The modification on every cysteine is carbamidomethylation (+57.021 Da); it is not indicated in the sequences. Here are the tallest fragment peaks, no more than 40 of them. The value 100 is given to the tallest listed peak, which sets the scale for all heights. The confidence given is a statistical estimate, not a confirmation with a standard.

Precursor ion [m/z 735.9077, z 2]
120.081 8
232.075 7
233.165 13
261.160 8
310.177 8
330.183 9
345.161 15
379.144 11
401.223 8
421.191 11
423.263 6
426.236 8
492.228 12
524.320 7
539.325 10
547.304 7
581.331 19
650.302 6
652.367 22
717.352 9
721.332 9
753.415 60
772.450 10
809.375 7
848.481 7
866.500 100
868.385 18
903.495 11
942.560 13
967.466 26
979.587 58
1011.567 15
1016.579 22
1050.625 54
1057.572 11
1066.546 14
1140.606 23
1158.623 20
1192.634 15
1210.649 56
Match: IFCAILTAGTLYK
How sure: 0.99
Not ruled out: none close
Mods: only the fixed ones; Chemical formula: C69H111N15O18S; Precursor error: +3.8 ppm; Bonds covered: 9 of 12; Source protein: Translocation protein SEC62 (BN1205_014210, A0A0F7UQZ1); Position in protein: 241-253; Order taken from the database: I1-F2, G9-T10, Y12-K13
Peak assignments:
120.081 F immonium
232.075 int(CA)
233.165 a2
261.160 b2
310.177 y2
345.161 int(CAI)
379.144 int(FCA)
421.191 b3
423.263 y3
492.228 b4
581.331 y5
652.367 y6
753.415 y7
848.481 y8-H2O
866.500 y8
979.587 y9
1050.625 y10
1192.634 y11-H2O
1210.649 y11

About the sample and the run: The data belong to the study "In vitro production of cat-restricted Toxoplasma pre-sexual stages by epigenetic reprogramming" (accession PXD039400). Species listed for the study: Homo sapiens and Toxoplasma gondii RH. Sample details: strain: RH AP2XII-1 mAID / AP2XI-2 mAID; material: infected human foreskin fibroblast cells; genotype: AP2XII-1 and AP2XI-2 conditional double knockdown (auxin-inducible degron); treatment: indole-3-acetic acid (AP2 depletion); time: 48 h; medium: DMEM with 10% fetal bovine serum. enzyme=trypsin. The instrument used was Q Exactive HF.